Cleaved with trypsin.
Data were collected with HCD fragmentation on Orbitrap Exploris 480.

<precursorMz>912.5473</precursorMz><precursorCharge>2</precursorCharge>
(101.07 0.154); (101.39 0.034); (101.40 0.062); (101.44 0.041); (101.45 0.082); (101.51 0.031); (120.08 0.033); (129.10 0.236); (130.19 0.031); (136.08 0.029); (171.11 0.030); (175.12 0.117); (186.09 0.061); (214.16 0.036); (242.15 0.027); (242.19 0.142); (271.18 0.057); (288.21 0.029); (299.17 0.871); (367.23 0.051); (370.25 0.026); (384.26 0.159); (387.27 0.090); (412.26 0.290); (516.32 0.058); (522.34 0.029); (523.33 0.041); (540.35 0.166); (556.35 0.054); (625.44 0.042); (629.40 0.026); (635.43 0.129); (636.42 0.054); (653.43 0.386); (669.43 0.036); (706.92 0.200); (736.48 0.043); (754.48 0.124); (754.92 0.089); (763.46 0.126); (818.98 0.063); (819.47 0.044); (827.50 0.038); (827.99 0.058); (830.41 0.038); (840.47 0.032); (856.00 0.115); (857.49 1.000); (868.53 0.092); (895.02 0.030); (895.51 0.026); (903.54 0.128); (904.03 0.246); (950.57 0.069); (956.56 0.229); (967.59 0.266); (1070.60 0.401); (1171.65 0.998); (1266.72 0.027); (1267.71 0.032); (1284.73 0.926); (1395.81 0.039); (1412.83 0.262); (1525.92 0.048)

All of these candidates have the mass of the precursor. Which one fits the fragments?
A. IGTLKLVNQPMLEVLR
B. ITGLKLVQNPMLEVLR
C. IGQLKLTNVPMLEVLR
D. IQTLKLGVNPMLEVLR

IGQLKLTNVPMLEVLR, choice C.

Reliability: very high, 99%
Peak assignments:
m/z 101.07: Imm-Q
m/z 171.11: b(2)
m/z 175.12: y(1)
m/z 186.09: internal GQ
m/z 214.16: internal QL-CO
m/z 242.15: internal QL
m/z 242.19: internal LK
m/z 271.18: a(3)
m/z 288.21: y(2)
m/z 299.17: b(3)
m/z 370.25: y(3)-NH3
m/z 384.26: a(4)
m/z 387.27: y(3)
m/z 412.26: b(4)
m/z 516.32: y(4)
m/z 522.34: b(5)-H2O
m/z 523.33: b(5)-NH3
m/z 540.35: b(5)
m/z 625.44: a(6)
m/z 629.40: y(5)
m/z 635.43: b(6)-H2O
m/z 653.43: b(6)
m/z 706.92: y(12)++
m/z 736.48: b(7)-H2O
m/z 754.48: b(7)
m/z 763.46: y(13)++
m/z 818.98: y(14)-NH3++
m/z 827.50: y(14)++
m/z 840.47: y(7)-NH3
m/z 856.00: y(15)++
m/z 857.49: y(7)
m/z 868.53: b(8)
m/z 903.54: p-H2O++
m/z 904.03: p-NH3++
m/z 950.57: b(9)-NH3
m/z 956.56: y(8)
m/z 967.59: b(9)
m/z 1070.60: y(9)
m/z 1171.65: y(10)
m/z 1266.72: y(11)-H2O
m/z 1267.71: y(11)-NH3
m/z 1284.73: y(11)
m/z 1395.81: y(12)-NH3
m/z 1412.83: y(12)
m/z 1525.92: y(13)